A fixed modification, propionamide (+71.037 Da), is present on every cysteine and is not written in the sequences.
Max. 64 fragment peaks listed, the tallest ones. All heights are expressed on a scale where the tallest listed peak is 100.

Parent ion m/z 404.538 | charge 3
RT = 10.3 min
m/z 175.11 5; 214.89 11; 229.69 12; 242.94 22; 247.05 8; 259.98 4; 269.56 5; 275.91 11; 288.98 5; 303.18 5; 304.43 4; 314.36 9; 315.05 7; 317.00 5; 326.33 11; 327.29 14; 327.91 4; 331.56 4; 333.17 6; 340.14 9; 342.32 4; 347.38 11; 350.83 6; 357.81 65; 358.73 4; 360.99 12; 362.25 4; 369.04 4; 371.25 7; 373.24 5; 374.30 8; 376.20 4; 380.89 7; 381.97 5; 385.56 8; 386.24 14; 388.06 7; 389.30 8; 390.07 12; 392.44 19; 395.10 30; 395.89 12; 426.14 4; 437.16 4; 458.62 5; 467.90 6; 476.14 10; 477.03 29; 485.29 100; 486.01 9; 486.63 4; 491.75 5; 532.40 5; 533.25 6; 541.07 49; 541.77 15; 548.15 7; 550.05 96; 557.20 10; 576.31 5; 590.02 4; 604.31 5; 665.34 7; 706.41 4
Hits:
  LEGHNGAGDTLK (firm)
Calculated monoisotopic mass: 1210.5942 Da; Intensity explained: 36%; Bond coverage: 9 of 11; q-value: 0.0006; Stretches of unproven order: G3-H4, L11-K12
Assigned peaks: 485.29 [y10(2+)], 550.05 [y11(2+)], 242.94 [b2], 360.99 [y3], 275.91 [b5(2+)], 214.89 [a2], 476.14 [y4], 340.14 [b7(2+)], 388.06 [y8(2+)], 604.31 [y6], 259.98 [y2], 437.16 [b4]

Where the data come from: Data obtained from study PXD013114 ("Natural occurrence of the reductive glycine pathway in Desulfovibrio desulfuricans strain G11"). Taxonomy: Desulfovibrio falkowii. Sample conditions: strain: G11 (DSM 7057); material: cells; medium: heterotrophic (acetate/H2/CO2/sulphate); time: late exponential phase. The protease here was trypsin. The instrument in this experiment was LTQ Orbitrap; ions were fragmented by CID. Fragment tolerance: 0.5 m/z.